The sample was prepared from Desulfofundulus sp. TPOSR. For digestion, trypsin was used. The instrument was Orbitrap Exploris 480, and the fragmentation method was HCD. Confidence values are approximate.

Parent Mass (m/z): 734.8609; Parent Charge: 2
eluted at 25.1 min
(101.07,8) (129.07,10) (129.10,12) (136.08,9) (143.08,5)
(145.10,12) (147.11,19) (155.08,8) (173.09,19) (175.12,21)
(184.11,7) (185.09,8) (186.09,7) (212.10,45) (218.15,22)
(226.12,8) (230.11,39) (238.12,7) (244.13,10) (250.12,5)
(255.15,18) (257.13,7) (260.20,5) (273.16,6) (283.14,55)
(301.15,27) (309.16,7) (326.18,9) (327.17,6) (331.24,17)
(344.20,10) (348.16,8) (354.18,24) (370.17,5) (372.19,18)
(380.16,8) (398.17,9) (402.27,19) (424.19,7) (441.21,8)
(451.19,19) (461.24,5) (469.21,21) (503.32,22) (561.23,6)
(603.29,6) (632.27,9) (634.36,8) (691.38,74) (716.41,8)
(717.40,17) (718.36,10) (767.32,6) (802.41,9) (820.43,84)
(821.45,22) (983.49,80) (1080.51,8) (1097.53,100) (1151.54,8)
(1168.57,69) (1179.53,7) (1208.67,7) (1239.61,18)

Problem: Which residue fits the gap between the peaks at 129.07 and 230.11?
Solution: The observed gap, 101.04, agrees with the residue mass of threonine (T), 101.05.

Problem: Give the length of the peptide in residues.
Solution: 15 residues.

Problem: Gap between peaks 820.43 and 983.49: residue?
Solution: The distance between the peaks is 163.06, which fits the residue mass of tyrosine (Y), 163.06.

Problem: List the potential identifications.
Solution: GATAANYEGMTALAK
Chance of being right: 0.99
Lower-ranked matches: none close

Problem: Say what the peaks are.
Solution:
a2+: 101.07
b2+: 129.07
y1-H2O+: 129.10
imm Y: 136.08
int AA: 143.08
int AT-CO: 145.10
y1+: 147.11
int AT-H2O: 155.08
int AT: 173.09
int AN: 186.09
b3-H2O+: 212.10
y2+: 218.15
int ATA-H2O: 226.12
b3+: 230.11
int ATA: 244.13
int AAN: 257.13
a4+: 273.16
b4-H2O+: 283.14
b4+: 301.15
y3+: 331.24
a5+: 344.20
b5-H2O+: 354.18
b5+: 372.19
y4+: 402.27
b6-NH3+: 469.21
y5+: 503.32
b7-NH3+: 632.27
y6+: 634.36
y7+: 691.38
y8-H2O+: 802.41
y8+: 820.43
y9+: 983.49
y10-NH3+: 1080.51
y10+: 1097.53
y11-NH3+: 1151.54
y11+: 1168.57
y12+: 1239.61

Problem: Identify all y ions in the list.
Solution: y1, y2, y3, y4, y5, y6, y7, y8, y9, y10, y11 and y12.

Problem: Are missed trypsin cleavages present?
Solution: Count: 0.